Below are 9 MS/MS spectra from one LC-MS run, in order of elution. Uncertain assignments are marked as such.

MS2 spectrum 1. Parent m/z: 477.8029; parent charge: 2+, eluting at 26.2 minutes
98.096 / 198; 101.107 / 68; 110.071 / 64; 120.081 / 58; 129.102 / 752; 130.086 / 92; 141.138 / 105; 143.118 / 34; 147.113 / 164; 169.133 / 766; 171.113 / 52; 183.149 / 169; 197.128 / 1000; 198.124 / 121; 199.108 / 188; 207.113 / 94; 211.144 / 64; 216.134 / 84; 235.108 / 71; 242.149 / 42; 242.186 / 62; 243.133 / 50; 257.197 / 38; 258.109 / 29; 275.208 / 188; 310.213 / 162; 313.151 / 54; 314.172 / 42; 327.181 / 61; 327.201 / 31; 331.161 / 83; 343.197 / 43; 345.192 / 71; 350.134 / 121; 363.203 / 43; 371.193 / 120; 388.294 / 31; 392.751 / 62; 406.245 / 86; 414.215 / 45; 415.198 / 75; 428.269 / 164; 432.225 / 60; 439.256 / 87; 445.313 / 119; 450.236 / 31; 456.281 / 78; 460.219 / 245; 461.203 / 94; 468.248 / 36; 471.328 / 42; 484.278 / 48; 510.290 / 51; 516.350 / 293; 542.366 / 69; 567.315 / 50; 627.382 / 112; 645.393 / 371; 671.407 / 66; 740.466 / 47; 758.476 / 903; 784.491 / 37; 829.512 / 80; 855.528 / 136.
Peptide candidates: unassigned

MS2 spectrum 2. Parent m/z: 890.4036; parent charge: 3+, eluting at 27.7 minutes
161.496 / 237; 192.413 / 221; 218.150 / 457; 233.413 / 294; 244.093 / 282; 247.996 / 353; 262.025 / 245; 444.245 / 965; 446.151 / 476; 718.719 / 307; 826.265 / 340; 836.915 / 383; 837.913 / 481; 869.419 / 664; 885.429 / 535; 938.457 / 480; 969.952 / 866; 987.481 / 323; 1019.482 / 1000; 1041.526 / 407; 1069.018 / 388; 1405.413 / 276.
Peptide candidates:
1) SDNESVVSNGN(+0.98)M(+15.99)YTIRPNTEPEAK (confidence 50%)
2) SDNESVVSN(+0.98)GNM(+15.99)YTIRPNTEPEAK (confidence 35%)
Protein match: YD repeat protein (Fjoh_2667, A5FDH9)
Fragment annotation (first sequence): y_2 at 218.150, int NE at 244.093, y_4 at 444.245, b_4 at 446.151, y_15^2+ at 869.419, y_8 at 885.429, y_17^2+ at 969.952, y_18-CH4SO^2+ at 987.481, y_18^2+ at 1019.482, y_9 at 1041.526, y_19^2+ at 1069.018

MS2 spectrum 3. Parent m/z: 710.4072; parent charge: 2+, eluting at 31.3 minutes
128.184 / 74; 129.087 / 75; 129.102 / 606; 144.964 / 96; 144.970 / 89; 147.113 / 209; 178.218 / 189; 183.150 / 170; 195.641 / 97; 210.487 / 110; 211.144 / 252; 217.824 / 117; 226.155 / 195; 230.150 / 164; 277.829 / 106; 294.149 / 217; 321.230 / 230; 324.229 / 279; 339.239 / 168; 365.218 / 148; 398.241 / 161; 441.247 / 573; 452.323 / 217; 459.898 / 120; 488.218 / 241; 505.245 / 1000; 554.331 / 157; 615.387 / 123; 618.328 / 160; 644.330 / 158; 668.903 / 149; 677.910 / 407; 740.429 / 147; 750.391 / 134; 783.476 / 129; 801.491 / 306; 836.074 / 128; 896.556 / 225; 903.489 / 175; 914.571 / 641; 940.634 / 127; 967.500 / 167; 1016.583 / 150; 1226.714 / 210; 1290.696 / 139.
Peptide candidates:
1) KPLLYSVIPNM(+15.99)K via the M+1 peak (confidence 98%)
Protein match: Redoxin domain protein (Fjoh_4551, A5FB72)
Fragment annotation: y_1-H2O at 129.102, y_1 at 147.113, int PL-CO at 183.150, int PL at 211.144, b_2 at 226.155, y_2-CH4SO at 230.150, y_2 at 294.149, b_3-H2O at 321.230, int PLL at 324.229, b_3 at 339.239, y_4-CH4SO at 441.247, b_4 at 452.323, y_4-NH3 at 488.218, y_4 at 505.245, b_10-H2O^2+ at 554.331, b_5 at 615.387, y_5 at 618.328, precursor-CH4SO^2+ at 677.910, y_7-CH4SO at 740.429, b_7-H2O at 783.476, b_7 at 801.491, b_8-H2O at 896.556, y_8-CH4SO at 903.489, b_8 at 914.571, y_8 at 967.500, y_9-CH4SO at 1016.583, y_11-CH4SO at 1226.714

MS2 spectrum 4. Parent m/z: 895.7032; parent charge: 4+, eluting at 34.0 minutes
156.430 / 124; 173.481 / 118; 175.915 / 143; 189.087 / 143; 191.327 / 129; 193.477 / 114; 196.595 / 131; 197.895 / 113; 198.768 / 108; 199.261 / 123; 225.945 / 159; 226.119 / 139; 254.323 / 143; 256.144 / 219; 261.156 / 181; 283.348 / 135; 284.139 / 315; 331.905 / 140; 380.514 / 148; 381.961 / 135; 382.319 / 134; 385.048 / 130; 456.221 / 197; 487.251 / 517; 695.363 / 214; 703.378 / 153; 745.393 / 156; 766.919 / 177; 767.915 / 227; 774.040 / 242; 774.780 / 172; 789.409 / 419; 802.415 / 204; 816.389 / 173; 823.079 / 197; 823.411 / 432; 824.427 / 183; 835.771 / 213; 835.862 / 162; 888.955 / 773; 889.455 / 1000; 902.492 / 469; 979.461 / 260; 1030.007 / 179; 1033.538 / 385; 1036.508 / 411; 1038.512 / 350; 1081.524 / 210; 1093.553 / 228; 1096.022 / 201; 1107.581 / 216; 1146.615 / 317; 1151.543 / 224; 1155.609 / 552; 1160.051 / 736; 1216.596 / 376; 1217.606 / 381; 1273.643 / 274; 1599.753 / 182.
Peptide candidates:
1) RGNTVENASIIHIQNEPSDNEILMLSSKPNEK via the M+2 peak (confidence 90%)
Protein match: Uncharacterized protein (Fjoh_2059, A5FI83)
Fragment annotation: b_9-H2O^2+ at 456.221, y_4 at 487.251, b_13^2+ at 703.378, y_7 at 789.409, b_15^2+ at 824.427, b_16^2+ at 888.955, b_16^2+ 13C at 889.455, y_8 at 902.492, b_19-NH3^2+ at 1030.007, y_9 at 1033.538, b_19^2+ at 1038.512, y_10 at 1146.615, b_21-NH3^2+ at 1151.543, b_11 at 1155.609, b_21^2+ at 1160.051, b_22^2+ at 1216.596

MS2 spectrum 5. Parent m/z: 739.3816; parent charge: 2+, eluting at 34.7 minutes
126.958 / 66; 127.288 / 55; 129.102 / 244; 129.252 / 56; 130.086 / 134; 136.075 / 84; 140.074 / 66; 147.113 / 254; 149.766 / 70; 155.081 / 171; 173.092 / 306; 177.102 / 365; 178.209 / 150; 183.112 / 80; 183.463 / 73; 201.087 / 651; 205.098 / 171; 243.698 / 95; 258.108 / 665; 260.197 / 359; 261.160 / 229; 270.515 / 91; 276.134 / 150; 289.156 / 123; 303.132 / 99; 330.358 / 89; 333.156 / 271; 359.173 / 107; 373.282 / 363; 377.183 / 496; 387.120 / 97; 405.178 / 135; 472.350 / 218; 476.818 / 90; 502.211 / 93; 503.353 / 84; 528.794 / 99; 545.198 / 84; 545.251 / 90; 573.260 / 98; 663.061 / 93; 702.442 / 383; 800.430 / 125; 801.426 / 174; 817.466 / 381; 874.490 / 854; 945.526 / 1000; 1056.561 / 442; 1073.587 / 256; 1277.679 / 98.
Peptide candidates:
1) AEGFQAGN(+0.98)TEVILK (confidence 99%)
Protein match: Uncharacterized protein (Fjoh_3246, A5FEV3)
Fragment annotation: y_1-H2O at 129.102, y_1-NH3 at 130.086, y_1 at 147.113, a_2 at 173.092, int GF-CO at 177.102, b_2 at 201.087, int GF at 205.098, b_3 at 258.108, y_2 at 260.197, int FQ at 276.134, int GFQ at 333.156, y_3 at 373.282, a_4 at 377.183, b_4 at 405.178, y_4 at 472.350, y_6 at 702.442, y_7 at 817.466, y_8 at 874.490, y_9 at 945.526, y_10-NH3 at 1056.561, y_10 at 1073.587, y_12 at 1277.679

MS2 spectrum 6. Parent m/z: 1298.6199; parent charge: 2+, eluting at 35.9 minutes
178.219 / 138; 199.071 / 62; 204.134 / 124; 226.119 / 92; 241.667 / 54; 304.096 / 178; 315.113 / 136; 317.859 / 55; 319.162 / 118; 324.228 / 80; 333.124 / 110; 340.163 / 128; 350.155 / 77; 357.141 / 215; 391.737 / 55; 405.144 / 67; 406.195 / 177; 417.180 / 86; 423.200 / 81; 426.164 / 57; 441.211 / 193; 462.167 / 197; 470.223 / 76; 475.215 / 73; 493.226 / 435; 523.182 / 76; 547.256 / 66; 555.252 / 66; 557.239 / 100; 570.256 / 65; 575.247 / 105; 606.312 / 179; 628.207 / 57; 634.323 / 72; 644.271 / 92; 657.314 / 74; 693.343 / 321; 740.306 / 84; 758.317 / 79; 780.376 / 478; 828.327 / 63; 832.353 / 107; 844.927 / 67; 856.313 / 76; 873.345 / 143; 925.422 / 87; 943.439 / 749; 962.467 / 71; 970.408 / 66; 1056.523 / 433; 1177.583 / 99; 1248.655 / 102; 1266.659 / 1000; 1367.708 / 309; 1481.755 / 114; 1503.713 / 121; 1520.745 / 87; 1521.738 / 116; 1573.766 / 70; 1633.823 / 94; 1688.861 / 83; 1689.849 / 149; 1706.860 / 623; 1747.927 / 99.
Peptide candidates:
1) GTC(+71.04)EINSNPQNTPIIYSSLSSDGK (confidence 70%)
Fragment annotation: y_2 at 204.134, int PQ at 226.119, int C(+71.04)E at 304.096, b_3-H2O at 315.113, y_3 at 319.162, int PII at 324.228, b_3 at 333.124, int NPQ at 340.163, int TC(+71.04)E at 405.144, y_4 at 406.195, int C(+71.04)EI at 417.180, int PQNT at 441.211, b_4 at 462.167, y_5-H2O at 475.215, y_5 at 493.226, a_5 at 547.256, b_5-H2O at 557.239, b_5 at 575.247, y_6 at 606.312, y_7 at 693.343, b_7-H2O at 758.317, y_8 at 780.376, y_16-H2O^2+ at 844.927, b_8-NH3 at 873.345, y_9-H2O at 925.422, y_9 at 943.439, y_10 at 1056.523, y_12-H2O at 1248.655, y_12 at 1266.659, y_13 at 1367.708, y_14 at 1481.755, y_16-H2O at 1688.861, y_16-NH3 at 1689.849, y_16 at 1706.860

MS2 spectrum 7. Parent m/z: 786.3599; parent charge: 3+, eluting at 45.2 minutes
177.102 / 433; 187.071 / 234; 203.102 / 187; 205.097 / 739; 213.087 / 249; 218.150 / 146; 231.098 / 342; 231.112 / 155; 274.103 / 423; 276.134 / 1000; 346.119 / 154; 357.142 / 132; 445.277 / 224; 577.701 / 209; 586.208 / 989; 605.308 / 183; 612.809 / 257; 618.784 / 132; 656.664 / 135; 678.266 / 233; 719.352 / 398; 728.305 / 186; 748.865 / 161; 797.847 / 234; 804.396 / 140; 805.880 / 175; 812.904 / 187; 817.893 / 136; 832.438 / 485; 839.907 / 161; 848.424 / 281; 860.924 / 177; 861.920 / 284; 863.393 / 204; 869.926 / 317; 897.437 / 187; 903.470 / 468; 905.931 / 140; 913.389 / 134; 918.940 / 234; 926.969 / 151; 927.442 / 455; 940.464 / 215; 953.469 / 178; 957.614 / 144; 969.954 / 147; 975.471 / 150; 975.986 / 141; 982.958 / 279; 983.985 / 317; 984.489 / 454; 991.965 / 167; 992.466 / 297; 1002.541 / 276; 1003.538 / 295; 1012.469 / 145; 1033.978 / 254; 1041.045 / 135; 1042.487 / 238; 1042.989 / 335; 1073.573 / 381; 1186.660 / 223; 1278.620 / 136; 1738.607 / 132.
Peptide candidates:
1) SGETEDNTIADLAVALNC(+57.02)GQIK with a potassium ion in place of a proton (+37.956 Da) (unlocalised) (confidence 90%)
Protein match: Enolase (eno, A5FN12)
Fragment annotation: b_3 at 274.103, int C(+57.02)GQ at 346.119, b_4-H2O at 357.142, y_4 at 445.277, y_5 at 605.308, y_6 at 719.352, y_15-NH3^2+ at 804.396, y_15^2+ at 812.904, y_7 at 832.438, y_16-H2O^2+ at 860.924, y_16^2+ at 869.926, y_8 at 903.470, y_17-NH3^2+ at 918.940, y_17^2+ at 927.442, y_18-H2O^2+ at 982.958, y_18^2+ at 991.965, y_18^2+ 13C at 992.466, y_9 at 1002.541, y_9 13C at 1003.538, y_19-NH3^2+ at 1033.978, y_19^2+ at 1042.487, y_19^2+ 13C at 1042.989, y_10 at 1073.573, y_11 at 1186.660

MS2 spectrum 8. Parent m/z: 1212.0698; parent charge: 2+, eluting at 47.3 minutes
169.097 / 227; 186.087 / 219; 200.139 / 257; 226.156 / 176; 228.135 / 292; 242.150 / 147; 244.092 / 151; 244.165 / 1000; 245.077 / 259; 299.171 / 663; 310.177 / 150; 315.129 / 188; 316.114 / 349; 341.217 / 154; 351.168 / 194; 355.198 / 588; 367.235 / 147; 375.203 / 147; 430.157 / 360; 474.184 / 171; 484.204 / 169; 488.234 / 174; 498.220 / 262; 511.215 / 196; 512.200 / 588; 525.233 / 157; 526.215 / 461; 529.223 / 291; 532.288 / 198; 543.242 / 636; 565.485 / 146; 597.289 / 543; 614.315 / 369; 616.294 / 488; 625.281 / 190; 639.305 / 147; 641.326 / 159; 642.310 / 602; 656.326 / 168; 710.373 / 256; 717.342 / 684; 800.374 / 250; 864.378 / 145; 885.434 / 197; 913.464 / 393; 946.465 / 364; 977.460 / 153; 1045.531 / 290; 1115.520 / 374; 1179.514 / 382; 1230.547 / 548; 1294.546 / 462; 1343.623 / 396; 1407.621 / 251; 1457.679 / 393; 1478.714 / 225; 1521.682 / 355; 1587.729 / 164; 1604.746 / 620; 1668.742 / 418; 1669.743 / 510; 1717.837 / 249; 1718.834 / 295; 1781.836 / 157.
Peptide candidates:
1) VN(+0.98)EANLIFNIDSDLM(+15.99)TGADEPK (confidence 85%)
2) VNEAN(+0.98)LIFNIDSDLM(+15.99)TGADEPK (confidence 10%)
Protein match: Hypothetical lipoprotein (Fjoh_0823, A5FLQ8)
Fragment annotation (first sequence): y_2-H2O at 226.156, int GAD at 244.092, y_2 at 244.165, int ANL at 299.171, int EAN at 315.129, int N(+0.98)EA at 316.114, int NLI at 341.217, y_3-H2O at 355.198, int IFN at 375.203, int N(+0.98)EAN at 430.157, y_4 at 488.234, b_5-H2O at 511.215, b_5-NH3 at 512.200, b_5 at 529.223, a_6 at 614.315, y_6 at 616.294, b_6-NH3 at 625.281, b_6 at 642.310, y_7 at 717.342, y_8-CH4SO at 800.374, y_8 at 864.378, b_8-NH3 at 885.434, y_9-CH4SO at 913.464, y_9 at 977.460, y_11-CH4SO at 1115.520, y_11 at 1179.514, y_12-CH4SO at 1230.547, y_12 at 1294.546, y_13-CH4SO at 1343.623, y_13 at 1407.621, y_14-CH4SO at 1457.679, y_14 at 1521.682, y_15-CH4SO at 1604.746, y_15 at 1668.742, y_15 13C at 1669.743, y_16-CH4SO at 1717.837, y_16-CH4SO 13C at 1718.834, y_16 at 1781.836

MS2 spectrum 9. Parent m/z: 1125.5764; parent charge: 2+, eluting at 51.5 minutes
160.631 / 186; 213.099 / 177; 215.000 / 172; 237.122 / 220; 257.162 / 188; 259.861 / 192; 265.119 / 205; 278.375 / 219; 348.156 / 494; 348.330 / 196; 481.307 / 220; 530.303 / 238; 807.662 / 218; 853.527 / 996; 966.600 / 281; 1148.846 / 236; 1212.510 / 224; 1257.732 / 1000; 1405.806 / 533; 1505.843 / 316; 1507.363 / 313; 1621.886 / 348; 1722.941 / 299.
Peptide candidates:
1) YTTYTDTFGSFLPIIQNLR (confidence 90%)
Protein match: Chitinase ChiA (chiA, A5FB63)
Fragment annotation: a_2 at 237.122, b_2 at 265.119, b_3-H2O at 348.156, y_4 at 530.303, y_7 at 853.527, y_8 at 966.600, y_11 at 1257.732, y_13 at 1505.843

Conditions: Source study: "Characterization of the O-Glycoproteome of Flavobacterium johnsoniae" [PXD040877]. Taxon: Flavobacterium johnsoniae UW101. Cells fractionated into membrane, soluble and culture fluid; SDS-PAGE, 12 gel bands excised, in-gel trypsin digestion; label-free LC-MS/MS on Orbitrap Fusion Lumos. The sample: strain: UW101; extract: SDS-PAGE gel bands, trypsin digest. Protein digestion was performed with trypsin. Data acquired on Orbitrap Fusion Lumos.